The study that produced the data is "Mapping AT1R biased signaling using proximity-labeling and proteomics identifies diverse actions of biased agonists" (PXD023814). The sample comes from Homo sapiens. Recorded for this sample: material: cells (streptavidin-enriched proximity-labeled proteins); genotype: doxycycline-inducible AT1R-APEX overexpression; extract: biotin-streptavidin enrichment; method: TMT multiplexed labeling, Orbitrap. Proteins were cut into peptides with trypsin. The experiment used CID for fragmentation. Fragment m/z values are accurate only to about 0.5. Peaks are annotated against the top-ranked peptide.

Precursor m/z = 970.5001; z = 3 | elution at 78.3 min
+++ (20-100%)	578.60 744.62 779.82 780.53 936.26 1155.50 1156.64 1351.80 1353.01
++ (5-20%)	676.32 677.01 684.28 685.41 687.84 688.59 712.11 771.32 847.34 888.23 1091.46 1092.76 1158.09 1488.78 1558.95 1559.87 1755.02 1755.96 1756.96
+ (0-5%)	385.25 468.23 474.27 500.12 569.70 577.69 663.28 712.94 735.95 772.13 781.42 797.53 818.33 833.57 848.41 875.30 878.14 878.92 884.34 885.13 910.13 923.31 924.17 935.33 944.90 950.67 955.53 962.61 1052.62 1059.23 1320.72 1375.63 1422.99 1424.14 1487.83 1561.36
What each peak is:
578.60 y10++
744.62 b11++
779.82 b12++
1155.50 y10+
1351.80 y12+
1558.95 b12+
1559.87 b12+ iso1
676.32 y12++
1755.96 b14+ iso1
1091.46 b7+
687.84 b10++
712.11 y13++
1755.02 b14+
771.32 b12-H2O++ or b12-NH3++
847.34 b5+
684.28 b4+
474.27 b2+
833.57 y7+
385.25 y3+
878.14 b14++
962.61 b6+
663.28 y5+
910.13 y17++
1487.83 b11+
848.41 b5+ iso1
500.12 y4+
Best candidate: [+229.1629]-EDPIYDEPEGLAPVPPQGLYDLPR, 99%
Formula: C130[13C]4H202N29[15N]O42; Monoisotopic mass: 2908.4697 Da; Matched intensity: 59%; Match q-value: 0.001; From protein: Docking protein 1 (DOK1, Q99704); Protein positions: 358-381; Taxon: Homo sapiens; Neutral mass: 2908.478 Da; Stretches of unproven order: E1-D2, P3-I4, P8-G10, P13-V14, P15-Q17, G18-L19, L22-R24